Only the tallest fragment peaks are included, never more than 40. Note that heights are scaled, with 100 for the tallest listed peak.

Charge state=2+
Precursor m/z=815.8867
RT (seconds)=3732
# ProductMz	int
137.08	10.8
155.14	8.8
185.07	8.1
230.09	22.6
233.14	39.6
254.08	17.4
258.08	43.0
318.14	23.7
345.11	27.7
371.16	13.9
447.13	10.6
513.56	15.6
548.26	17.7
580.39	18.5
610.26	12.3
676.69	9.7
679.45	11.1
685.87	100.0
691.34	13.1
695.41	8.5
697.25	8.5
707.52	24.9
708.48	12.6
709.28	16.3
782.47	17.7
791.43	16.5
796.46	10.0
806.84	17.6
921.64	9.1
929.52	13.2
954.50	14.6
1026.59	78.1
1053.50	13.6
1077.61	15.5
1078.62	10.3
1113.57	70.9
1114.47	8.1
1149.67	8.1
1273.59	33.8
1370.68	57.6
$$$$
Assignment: FIPC[+57.0215]SPFSDYVYK[+8.0142]
Probability: 99%
Alternatives: none close
Chemical formula: C72[13C]6H107N13[15N]2O21S
Share of listed intensity explained: 57%
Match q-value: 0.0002
Species: Homo sapiens
Measured neutral mass: 1629.759 Da
Order not fixed by the main ion series: F1-I2, Y10-V11
Assigned peaks:
155.14: y1
318.14: y2
580.39: y4
695.41: y5
782.47: y6
929.52: y7
1026.59: y8
1113.57: y9
1273.59: y10
1370.68: y11
685.87: y11(2+)
137.08: y1-H2O
233.14: a2
806.84: parent-H2O(2+)
1114.47: y9+i

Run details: The sample material stems from Homo sapiens. Sample details: strain: HEK293 Flp-In T-REx; material: whole cell lysate; medium: SILAC DMEM high glucose with 10% dialyzed FBS; time: 72 h after siRNA transfection; silac mix: TRABD siRNA versus non-targeting siRNA. Proteins were digested with trypsin. The instrument was Orbitrap Ascend, and the fragmentation method was HCD. MS2 resolution: low (0.5 m/z tolerance).